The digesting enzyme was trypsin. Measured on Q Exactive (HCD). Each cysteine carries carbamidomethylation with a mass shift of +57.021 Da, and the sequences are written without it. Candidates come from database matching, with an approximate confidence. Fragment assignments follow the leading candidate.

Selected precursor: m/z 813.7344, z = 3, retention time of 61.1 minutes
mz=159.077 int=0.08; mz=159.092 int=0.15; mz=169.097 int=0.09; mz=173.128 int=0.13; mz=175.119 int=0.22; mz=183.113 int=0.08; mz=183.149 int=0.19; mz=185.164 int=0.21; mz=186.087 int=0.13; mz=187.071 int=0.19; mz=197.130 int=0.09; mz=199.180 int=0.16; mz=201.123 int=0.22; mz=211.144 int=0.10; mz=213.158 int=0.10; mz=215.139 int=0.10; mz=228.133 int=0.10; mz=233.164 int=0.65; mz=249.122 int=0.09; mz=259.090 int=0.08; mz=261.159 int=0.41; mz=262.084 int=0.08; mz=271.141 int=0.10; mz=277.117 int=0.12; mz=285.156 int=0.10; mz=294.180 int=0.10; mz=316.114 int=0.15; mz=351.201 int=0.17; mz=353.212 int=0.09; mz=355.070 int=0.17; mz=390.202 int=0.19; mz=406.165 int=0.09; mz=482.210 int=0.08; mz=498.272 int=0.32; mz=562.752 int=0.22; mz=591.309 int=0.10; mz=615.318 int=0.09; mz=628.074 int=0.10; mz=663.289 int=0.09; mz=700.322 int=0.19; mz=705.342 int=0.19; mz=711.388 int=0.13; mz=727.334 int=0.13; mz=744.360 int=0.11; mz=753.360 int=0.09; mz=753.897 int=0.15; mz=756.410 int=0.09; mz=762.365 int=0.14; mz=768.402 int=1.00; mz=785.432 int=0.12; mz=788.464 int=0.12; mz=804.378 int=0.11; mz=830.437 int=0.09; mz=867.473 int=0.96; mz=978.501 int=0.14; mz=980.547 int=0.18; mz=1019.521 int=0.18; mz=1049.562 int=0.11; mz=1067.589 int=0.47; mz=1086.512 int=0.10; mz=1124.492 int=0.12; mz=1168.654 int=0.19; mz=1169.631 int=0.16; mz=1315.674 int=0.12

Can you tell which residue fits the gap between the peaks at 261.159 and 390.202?
For a gap of 129.043, the match is glutamate (E), with residue mass 129.043.

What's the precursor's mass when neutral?
The neutral mass is 2438.181 Da, from (m/z − 1.00728) × 3.

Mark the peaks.
internal EG-CO at 159.077; internal VT-CO at 173.128; internal VT-H2O at 183.113; internal IV-CO at 185.164; internal EG at 187.071; internal VT at 201.123; internal IV at 213.158; a(2) at 233.164; internal FT at 249.122; internal EE at 259.090; b(2) at 261.159; internal NM[+15.9949] at 262.084; internal VGN at 271.141; internal FE at 277.117; y(2) at 294.180; internal EEG at 316.114; y(3) at 351.201; b(3) at 390.202; y(4) at 498.272; b(6) at 663.289; y(6) at 711.388; b(7)-H2O at 744.360; b(7) at 762.365; y(7) at 768.402; y(8) at 867.473; y(9) at 980.547; y(10)-H2O at 1049.562; y(10) at 1067.589; b(10) at 1124.492

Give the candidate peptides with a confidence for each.
LFEEGSVTNM[+15.9949]FTSIVGNVFGFK
Reliability: secure